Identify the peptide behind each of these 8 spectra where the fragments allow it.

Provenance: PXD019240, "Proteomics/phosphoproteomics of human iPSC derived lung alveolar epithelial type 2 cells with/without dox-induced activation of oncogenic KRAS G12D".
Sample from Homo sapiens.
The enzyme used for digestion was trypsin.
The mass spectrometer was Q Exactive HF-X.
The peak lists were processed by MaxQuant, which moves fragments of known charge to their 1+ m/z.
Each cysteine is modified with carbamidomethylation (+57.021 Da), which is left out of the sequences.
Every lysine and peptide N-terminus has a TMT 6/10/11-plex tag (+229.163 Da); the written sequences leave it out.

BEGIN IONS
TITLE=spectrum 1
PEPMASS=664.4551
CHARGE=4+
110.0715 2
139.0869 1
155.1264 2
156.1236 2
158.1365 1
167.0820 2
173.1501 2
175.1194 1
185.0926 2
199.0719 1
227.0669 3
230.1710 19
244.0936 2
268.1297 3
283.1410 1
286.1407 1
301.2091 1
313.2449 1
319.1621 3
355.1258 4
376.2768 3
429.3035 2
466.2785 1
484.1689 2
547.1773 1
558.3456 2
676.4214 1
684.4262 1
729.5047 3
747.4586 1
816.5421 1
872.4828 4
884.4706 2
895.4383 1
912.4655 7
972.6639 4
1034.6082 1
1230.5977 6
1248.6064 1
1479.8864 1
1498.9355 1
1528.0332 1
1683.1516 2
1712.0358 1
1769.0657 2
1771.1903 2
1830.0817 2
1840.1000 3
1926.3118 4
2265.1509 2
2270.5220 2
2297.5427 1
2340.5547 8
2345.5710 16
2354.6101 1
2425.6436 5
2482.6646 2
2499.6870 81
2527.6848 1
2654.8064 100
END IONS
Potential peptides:
1) AAKPKAAKPKAAK (fairly high)
Formula: C106[13C]24H226N24[15N]6O26 | Error: +0.0 ppm | Species: Homo sapiens
Fragment ions: 230.1710 whole tag, 301.2091 b1, 376.2768 y1, 429.3035 y2-H2O, 729.5047 b3, 972.6639 y5, 1683.1516 b8, 1926.3118 y10, 2354.6101 y12, 2654.8064 precursor

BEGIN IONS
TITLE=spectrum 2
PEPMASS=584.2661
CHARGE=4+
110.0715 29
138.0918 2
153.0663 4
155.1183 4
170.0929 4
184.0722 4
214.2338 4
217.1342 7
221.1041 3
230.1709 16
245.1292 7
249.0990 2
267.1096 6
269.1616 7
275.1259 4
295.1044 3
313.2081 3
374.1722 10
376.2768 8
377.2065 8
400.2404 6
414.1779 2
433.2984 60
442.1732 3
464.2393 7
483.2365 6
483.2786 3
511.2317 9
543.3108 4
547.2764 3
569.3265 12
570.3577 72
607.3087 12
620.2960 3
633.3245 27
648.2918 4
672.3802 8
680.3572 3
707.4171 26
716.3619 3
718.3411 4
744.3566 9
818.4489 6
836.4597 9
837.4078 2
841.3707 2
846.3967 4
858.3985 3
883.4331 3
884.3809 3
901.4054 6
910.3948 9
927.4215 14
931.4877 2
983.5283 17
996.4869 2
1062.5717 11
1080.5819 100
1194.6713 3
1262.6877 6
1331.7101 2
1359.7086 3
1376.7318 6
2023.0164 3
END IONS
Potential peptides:
1) M[Oxidation]ST[Phospho]SQNS[Phospho]IPFEHHGK (low)
2) M[Oxidation]STS[Phospho]QNS[Phospho]IPFEHHGK (low)
Too few site-determining ions to place the modification firmly.
Species: Homo sapiens
Fragment ions (first sequence): 110.0715 immonium H, 217.1342 internal-PF-CO, 230.1709 whole tag, 245.1292 internal-PF, 249.0990 internal-EH-H2O, 267.1096 internal-EH, 275.1259 internal-HH, 374.1722 internal-PFE, 376.2768 y1, 377.2065 b1, 400.2404 b2-CH4SO, 414.1779 internal-FEH, 433.2984 y2, 464.2393 b2, 511.2317 internal-PFEH, 547.2764 b3-H3PO4, 570.3577 y3, 648.2918 internal-PFEHH, 707.4171 y4, 818.4489 y5-H2O, 836.4597 y5, 910.3948 b6-CH4SO, 983.5283 y6, 1062.5717 y7-H2O, 1080.5819 y7, 1262.6877 y9-H3PO4, 1376.7318 y10-H3PO4

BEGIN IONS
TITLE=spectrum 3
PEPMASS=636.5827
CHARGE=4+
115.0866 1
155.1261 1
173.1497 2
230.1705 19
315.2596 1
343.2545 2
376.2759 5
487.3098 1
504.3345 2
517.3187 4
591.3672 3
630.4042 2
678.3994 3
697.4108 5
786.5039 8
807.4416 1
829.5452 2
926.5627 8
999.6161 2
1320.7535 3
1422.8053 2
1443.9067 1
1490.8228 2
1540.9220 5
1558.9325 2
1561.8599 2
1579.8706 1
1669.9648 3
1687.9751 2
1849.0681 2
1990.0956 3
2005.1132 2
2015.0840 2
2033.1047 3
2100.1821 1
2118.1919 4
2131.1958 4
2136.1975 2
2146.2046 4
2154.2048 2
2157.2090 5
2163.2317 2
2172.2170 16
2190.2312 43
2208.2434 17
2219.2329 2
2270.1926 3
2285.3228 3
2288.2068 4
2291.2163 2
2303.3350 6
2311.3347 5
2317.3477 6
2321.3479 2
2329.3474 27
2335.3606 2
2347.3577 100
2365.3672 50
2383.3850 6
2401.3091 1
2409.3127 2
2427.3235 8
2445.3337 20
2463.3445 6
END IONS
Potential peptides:
1) LSSLRAS[Phospho]TS[Phospho]KSESSQK (very low)
2) LSSLRAS[Phospho]TSKS[Phospho]ESSQK (very low)
3) LSSLRAST[Phospho]S[Phospho]KSESSQK (very low)
4) LSSLRAST[Phospho]SKS[Phospho]ESSQK (very low)
Too few site-determining ions to place the modification firmly.
Fragment ions (first sequence): 230.1705 whole tag, 315.2596 a1, 343.2545 b1, 376.2759 y1, 487.3098 y2-NH3, 504.3345 y2, 517.3187 b3, 591.3672 y3, 630.4042 b4, 678.3994 y4, 786.5039 b5, 807.4416 y5, 926.5627 b7-H3PO4, 1320.7535 y8-H3PO4

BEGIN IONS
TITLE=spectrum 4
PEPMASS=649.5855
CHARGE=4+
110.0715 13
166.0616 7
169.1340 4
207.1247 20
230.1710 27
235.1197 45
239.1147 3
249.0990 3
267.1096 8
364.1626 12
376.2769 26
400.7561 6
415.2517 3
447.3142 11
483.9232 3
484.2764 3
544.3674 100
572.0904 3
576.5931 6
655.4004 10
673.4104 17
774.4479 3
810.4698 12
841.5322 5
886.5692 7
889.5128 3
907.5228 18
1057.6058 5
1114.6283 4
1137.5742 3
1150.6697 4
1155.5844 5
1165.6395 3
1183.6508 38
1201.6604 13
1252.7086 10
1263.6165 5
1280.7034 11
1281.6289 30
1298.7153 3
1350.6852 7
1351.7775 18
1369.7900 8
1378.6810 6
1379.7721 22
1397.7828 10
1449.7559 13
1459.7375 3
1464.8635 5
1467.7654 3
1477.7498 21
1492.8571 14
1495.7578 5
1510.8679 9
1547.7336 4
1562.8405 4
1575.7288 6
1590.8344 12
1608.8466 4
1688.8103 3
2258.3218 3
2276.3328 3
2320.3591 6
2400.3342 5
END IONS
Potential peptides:
1) ANS[Phospho]KSEGS[Phospho]PVLPHEPAK (fairly high)
2) ANSKS[Phospho]EGS[Phospho]PVLPHEPAK (very low)
Too few site-determining ions to place the modification firmly.
Formula: C99[13C]12H184N25[15N]3O38P2 | Error: +0.5 ppm | Species: Homo sapiens
Fragment ions (first sequence): 110.0715 immonium H, 207.1247 internal-PH-CO, 230.1710 whole tag, 235.1197 internal-PH, 239.1147 internal-HE-CO, 249.0990 internal-HE-H2O, 267.1096 internal-HE, 364.1626 internal-PHE, 376.2769 y1, 415.2517 b2, 447.3142 y2, 484.2764 b3-H3PO4, 544.3674 y3, 655.4004 y4-H2O, 673.4104 y4, 810.4698 y5, 841.5322 b4-H3PO4, 889.5128 y6-H2O, 907.5228 y6, 1057.6058 b6-H3PO4, 1114.6283 b7-H3PO4, 1137.5742 b6-H2O, 1155.5844 b6, 1281.6289 b8-H3PO4, 1378.6810 b9-H3PO4, 1477.7498 b10-H3PO4, 1547.7336 a10, 1575.7288 b10, 1590.8344 b11-H3PO4, 1688.8103 b11

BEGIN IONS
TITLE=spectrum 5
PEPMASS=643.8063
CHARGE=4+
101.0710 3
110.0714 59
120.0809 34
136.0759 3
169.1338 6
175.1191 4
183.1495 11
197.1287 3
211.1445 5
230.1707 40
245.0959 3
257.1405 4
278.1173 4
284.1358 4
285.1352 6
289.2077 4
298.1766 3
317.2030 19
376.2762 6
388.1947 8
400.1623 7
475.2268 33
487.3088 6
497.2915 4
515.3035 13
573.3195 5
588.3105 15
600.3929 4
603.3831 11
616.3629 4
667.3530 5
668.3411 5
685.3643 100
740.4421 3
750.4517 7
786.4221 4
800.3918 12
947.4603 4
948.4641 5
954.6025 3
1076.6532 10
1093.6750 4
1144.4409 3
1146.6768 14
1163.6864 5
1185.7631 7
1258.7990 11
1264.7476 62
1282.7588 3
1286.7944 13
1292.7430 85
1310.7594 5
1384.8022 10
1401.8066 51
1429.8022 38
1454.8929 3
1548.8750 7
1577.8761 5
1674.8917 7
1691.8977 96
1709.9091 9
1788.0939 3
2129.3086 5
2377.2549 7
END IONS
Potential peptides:
1) SPTFGKS[Phospho]FHFDPLSS[Phospho]GSR (low)
2) SPTFGKS[Phospho]FHFDPLSSGS[Phospho]R (very low)
3) SPTFGKS[Phospho]FHFDPLS[Phospho]SGSR (very low)
Too few site-determining ions to place the modification firmly.
Species: Homo sapiens
Fragment ions (first sequence): 110.0714 immonium H, 120.0809 immonium F, 175.1191 y1, 183.1495 internal-PL-CO, 211.1445 internal-PL, 230.1707 whole tag, 257.1405 internal-FH-CO, 285.1352 internal-FH, 289.2077 a1, 298.1766 internal-PLS, 317.2030 b1, 388.1947 y4-H3PO4, 400.1623 internal-HFD, 475.2268 y5-H3PO4, 487.3088 a3, 497.2915 b3-H2O, 515.3035 b3, 588.3105 y6-H3PO4, 685.3643 y7-H3PO4, 800.3918 y8-H3PO4, 947.4603 y9-H3PO4, 1076.6532 b6, 1292.7430 b8-H3PO4, 1429.8022 b9-H3PO4, 1691.8977 b11-H3PO4

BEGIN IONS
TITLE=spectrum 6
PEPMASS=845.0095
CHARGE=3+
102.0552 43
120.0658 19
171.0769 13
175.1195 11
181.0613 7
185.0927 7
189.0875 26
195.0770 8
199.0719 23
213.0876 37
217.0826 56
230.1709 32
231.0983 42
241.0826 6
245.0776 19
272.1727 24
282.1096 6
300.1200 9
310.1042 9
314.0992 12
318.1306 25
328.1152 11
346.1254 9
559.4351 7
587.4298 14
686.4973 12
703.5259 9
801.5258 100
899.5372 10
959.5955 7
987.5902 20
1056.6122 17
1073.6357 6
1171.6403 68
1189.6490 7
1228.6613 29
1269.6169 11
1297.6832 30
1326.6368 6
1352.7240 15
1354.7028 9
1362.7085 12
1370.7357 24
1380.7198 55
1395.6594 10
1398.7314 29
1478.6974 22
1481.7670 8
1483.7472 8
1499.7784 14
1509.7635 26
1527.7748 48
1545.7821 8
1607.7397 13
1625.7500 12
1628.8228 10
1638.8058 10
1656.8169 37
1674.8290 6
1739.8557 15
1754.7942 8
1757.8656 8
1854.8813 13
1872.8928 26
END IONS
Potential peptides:
1) KVDGES[Phospho]DGSTEETDES[Phospho]ET (low)
2) KVDGES[Phospho]DGS[Phospho]TEETDESET (very low)
3) KVDGES[Phospho]DGSTEET[Phospho]DESET (very low)
4) KVDGES[Phospho]DGST[Phospho]EETDESET (very low)
Too few site-determining ions to place the modification firmly.
Species: Homo sapiens
Fragment ions (first sequence): 102.0552 y1-H2O, 120.0658 y1, 230.1709 whole tag, 231.0983 y2-H2O, 318.1306 y3-H3PO4, 328.1152 internal-ETD-H2O, 346.1254 internal-ETD, 559.4351 a1, 587.4298 b1, 686.4973 b2, 801.5258 b3, 959.5955 a5, 987.5902 b5, 1056.6122 b6-H3PO4, 1171.6403 b7-H3PO4, 1228.6613 b8-H3PO4, 1269.6169 b7, 1326.6368 b8, 1395.6594 b9-H2O, 1545.7821 b11-H3PO4, 1625.7500 b11-H2O, 1674.8290 b12-H3PO4, 1754.7942 b12-H2O

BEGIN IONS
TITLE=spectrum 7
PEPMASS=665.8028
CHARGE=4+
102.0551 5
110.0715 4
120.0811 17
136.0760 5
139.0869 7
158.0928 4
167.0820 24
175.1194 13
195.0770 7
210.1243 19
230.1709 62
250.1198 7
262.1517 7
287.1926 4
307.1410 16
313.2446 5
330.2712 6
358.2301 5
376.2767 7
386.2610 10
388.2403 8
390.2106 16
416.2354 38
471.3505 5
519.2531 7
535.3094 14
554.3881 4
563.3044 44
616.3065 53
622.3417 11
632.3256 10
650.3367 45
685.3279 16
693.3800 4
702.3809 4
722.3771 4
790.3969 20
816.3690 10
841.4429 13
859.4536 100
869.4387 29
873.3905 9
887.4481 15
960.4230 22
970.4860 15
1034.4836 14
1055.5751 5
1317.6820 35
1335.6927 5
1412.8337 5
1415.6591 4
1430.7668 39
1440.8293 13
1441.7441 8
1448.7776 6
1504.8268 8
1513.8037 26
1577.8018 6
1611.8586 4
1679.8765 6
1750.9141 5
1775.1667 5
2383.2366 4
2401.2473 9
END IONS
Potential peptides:
1) GEFSAS[Phospho]PM[Oxidation]LKSGMS[Phospho]PEQSR (high)
Formula: C100[13C]8H178N26[15N]2O41P2S2 | Error: -0.3 ppm | Species: Homo sapiens
Fragment ions: 102.0551 immonium E, 120.0811 immonium F, 158.0928 y1-NH3, 175.1194 y1, 230.1709 whole tag, 262.1517 y2, 287.1926 b1, 388.2403 a2, 390.2106 y3, 416.2354 b2, 471.3505 internal-LK, 519.2531 y4, 535.3094 a3, 563.3044 b3, 616.3065 y5, 622.3417 a4, 632.3256 b4-H2O, 650.3367 b4, 685.3279 y6-H3PO4, 790.3969 b6-H3PO4, 816.3690 y7-H3PO4, 873.3905 y8-H3PO4, 887.4481 b7-H3PO4, 960.4230 y9-H3PO4, 1034.4836 b8-H3PO4, 1317.6820 y10-H3PO4, 1415.6591 y10, 1430.7668 y11-H3PO4, 1504.8268 b10-H3PO4, 1577.8018 y12-H3PO4

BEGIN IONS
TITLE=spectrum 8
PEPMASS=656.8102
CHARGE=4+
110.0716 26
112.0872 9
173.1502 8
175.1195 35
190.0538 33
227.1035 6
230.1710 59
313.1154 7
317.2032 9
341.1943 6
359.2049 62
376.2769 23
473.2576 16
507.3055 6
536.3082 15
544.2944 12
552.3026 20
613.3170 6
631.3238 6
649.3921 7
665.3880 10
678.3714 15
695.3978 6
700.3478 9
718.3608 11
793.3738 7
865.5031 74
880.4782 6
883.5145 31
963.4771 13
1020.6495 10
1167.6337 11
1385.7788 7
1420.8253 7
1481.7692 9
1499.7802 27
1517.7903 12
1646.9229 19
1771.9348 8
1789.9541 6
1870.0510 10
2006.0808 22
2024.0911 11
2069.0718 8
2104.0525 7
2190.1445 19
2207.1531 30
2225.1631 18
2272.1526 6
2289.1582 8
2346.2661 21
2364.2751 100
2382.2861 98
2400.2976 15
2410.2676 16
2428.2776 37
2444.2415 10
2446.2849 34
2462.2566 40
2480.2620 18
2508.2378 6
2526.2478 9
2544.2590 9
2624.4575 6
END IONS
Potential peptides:
1) SS[Phospho]SASSPEM[Oxidation]KDGLPRT[Phospho]PSR (very low)
2) SSS[Phospho]ASSPEM[Oxidation]KDGLPRT[Phospho]PSR (very low)
3) SSSASS[Phospho]PEM[Oxidation]KDGLPRT[Phospho]PSR (very low)
4) SSSAS[Phospho]SPEM[Oxidation]KDGLPRT[Phospho]PSR (very low)
Too few site-determining ions to place the modification firmly.
Species: Homo sapiens
Fragment ions (first sequence): 112.0872 immonium R-NH3, 175.1195 y1, 230.1710 whole tag, 317.2032 b1, 341.1943 y3-H2O, 359.2049 y3, 473.2576 b3-H3PO4, 544.2944 b4-H3PO4, 631.3238 b5-H3PO4, 695.3978 y6-H3PO4, 718.3608 b6-H3PO4, 793.3738 y6, 865.5031 y8-H3PO4, 963.4771 y8